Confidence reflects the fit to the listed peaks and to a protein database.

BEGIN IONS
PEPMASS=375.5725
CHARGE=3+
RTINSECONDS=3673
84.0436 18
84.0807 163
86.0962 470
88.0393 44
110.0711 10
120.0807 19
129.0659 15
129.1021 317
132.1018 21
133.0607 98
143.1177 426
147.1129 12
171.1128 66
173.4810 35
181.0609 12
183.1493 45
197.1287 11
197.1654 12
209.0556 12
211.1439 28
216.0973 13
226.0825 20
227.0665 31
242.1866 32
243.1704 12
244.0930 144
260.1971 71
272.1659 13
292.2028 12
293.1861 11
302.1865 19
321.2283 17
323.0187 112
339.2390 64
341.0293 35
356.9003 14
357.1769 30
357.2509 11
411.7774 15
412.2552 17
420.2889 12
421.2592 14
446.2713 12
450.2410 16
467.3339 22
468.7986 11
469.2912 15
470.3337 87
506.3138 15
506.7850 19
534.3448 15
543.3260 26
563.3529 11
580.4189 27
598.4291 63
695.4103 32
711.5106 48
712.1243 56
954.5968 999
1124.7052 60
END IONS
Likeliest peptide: GLDQIKPLKL, probability 0.98
Theoretical neutral mass: 1123.6965 Da; Protein match: Translocation protein SEC63 homolog (SEC63, Q9UGP8); Residues: 705-714; Observed mass: 1123.696 Da; Order taken from the database: P7-L8
Matched peaks: {"immonium Q-17": 84.0436, "immonium K-17": 84.0807, "immonium L/I": 86.0962, "immonium D": 88.0393, "y1": 132.1018, "a2": 143.1177, "b2": 171.1128, "internal PL-28": 183.1493, "internal PL": 211.1439, "internal DQ-28": 216.0973, "y2-18": 242.1866, "y2-17": 243.1704, "internal DQ": 244.0930, "y2": 260.1971, "internal IKP": 339.2390, "internal LDQ": 357.1769, "y7-17^2": 411.7774, "y7^2": 420.2889, "internal KPLK": 467.3339, "y8-18^2": 468.7986, "y8-17^2": 469.2912, "y4": 470.3337, "y9^2": 534.3448, "y5": 598.4291, "y6": 711.5106, "y8": 954.5968, "p": 1124.7052}

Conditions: The sample was sourced from Homo sapiens. Experimental condition: run type: fraction series; strain: SK-N-MC expressing HLA-A*02:01; material: cells; health: Ewing sarcoma; treatment: untreated; extract: HLA class I peptides (bb7.2 immunoprecipitation); fraction: 4. Prep note: protease digestion skipped. Spectra were acquired on Orbitrap Fusion.